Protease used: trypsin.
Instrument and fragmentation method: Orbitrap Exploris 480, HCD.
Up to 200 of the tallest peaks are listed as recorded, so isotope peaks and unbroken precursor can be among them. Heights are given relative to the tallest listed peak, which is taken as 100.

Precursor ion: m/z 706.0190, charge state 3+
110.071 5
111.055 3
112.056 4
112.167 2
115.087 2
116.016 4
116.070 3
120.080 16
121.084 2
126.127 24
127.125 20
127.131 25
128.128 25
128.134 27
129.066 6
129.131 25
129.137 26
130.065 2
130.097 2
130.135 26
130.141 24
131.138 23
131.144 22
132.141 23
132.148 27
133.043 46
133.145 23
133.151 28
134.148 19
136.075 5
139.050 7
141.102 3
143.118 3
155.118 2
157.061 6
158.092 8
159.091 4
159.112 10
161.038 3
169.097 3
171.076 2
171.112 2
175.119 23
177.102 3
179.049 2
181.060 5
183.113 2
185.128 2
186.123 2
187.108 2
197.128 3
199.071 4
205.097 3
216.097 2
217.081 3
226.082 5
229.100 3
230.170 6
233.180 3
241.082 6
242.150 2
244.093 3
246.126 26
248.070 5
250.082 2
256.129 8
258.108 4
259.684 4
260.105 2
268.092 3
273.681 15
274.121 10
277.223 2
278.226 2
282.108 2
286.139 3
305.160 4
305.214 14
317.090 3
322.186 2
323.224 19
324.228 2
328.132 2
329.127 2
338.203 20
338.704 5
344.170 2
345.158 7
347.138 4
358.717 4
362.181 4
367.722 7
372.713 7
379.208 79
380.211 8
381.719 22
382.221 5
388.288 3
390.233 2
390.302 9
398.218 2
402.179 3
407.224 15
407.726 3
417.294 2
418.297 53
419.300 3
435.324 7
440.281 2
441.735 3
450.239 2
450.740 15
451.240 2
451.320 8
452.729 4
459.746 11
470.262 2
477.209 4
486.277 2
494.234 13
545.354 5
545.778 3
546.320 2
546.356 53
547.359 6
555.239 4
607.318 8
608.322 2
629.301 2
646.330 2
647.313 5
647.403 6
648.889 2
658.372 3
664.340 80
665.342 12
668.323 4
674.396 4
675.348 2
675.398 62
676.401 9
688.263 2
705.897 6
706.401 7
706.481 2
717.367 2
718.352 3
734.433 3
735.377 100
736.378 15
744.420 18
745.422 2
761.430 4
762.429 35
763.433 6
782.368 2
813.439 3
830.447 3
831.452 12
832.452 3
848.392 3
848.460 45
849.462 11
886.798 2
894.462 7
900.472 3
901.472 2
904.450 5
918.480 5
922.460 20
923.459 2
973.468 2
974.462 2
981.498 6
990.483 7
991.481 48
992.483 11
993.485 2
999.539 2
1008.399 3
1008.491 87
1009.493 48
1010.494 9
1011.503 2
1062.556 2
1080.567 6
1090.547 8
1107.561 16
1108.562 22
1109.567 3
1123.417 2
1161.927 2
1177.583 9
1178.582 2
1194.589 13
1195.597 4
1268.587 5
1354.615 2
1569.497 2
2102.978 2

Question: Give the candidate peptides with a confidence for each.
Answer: (+304.21)-LQESC(+57.02)SVC(+57.02)LAGLDGFR, confident

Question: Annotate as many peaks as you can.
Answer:
  175.119 y1 +R
  322.186 y2 +F
  379.208 y3 +G
  494.234 y4 +D
  607.318 y5 +L
  664.340 y6 +G
  735.377 y7 +A
  848.460 y8 +L
  1008.491 y9 +C(+57.02)
  1107.561 y10 +V
  1194.589 y11 +S
  1354.615 y12 +C(+57.02)
  418.297 b1 +(+304.21)-L
  546.356 b2 +Q
  675.398 b3 +E
  762.429 b4 +S
  922.460 b5 +C(+57.02)
  1108.562 b7 +SV
  1268.587 b8 +C(+57.02)
  158.092 y1-NH3
  305.160 y2-NH3
  362.181 y3-NH3
  477.209 y4-NH3
  646.330 y6-H2O
  647.313 y6-NH3
  717.367 y7-H2O
  718.352 y7-NH3
  830.447 y8-H2O
  990.483 y9-H2O
  658.372 b3-NH3
  744.420 b4-H2O
  904.450 b5-H2O
  991.481 b6-H2O
  1090.547 b7-H2O
  390.302 a1
  647.403 a3
  734.433 a4
  894.462 a5
  1080.567 a7
  129.066 internal-AG
  143.118 internal-GL-CO
  159.112 internal-SV-CO
  169.097 internal-SV-H2O
  171.112 internal-GL
  177.102 internal-GF-CO
  185.128 internal-LA
  187.108 internal-SV
  199.071 internal-ES-H2O
  205.097 internal-GF
  217.081 internal-ES
  242.150 internal-LAG
  246.126 internal-C(+57.02)L-CO
  248.070 internal-SC(+57.02)
  258.108 internal-QE
  260.105 internal-VC(+57.02)
  274.121 internal-C(+57.02)L
  286.139 internal-GLD
  329.127 internal-C(+57.02)SV-H2O
  345.158 internal-C(+57.02)LA
  347.138 internal-C(+57.02)SV
  402.179 internal-C(+57.02)LAG
  120.080 Imm-F
  133.043 Imm-C(cam)
  305.214 intact tag
  126.127 tag reporter
  127.125 tag reporter
  127.131 tag reporter
  128.128 tag reporter
  128.134 tag reporter
  129.131 tag reporter
  129.137 tag reporter
  130.135 tag reporter
  130.141 tag reporter
  131.138 tag reporter
  131.144 tag reporter
  132.141 tag reporter
  132.148 tag reporter
  133.145 tag reporter
  133.151 tag reporter
  134.148 tag reporter
  121.084 Imm-F M+1
  380.211 y3 M+1
  419.300 b1 M+1
  547.359 b2 M+1
  608.322 y5 M+1
  665.342 y6 M+1
  676.401 b3 M+1
  736.378 y7 M+1
  745.422 b4-H2O M+1
  763.433 b4 M+1
  849.462 y8 M+1
  923.459 b5 M+1
  992.483 b6-H2O M+1
  993.485 b6-H2O M+2
  1009.493 y9 M+1
  1010.494 y9 M+2
  1011.503 y9 M+3
  1109.567 b7 M+1
  1195.597 y11 M+1

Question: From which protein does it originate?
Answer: EMILIN-1 (EMILIN1, Q9Y6C2), residues 298 to 313.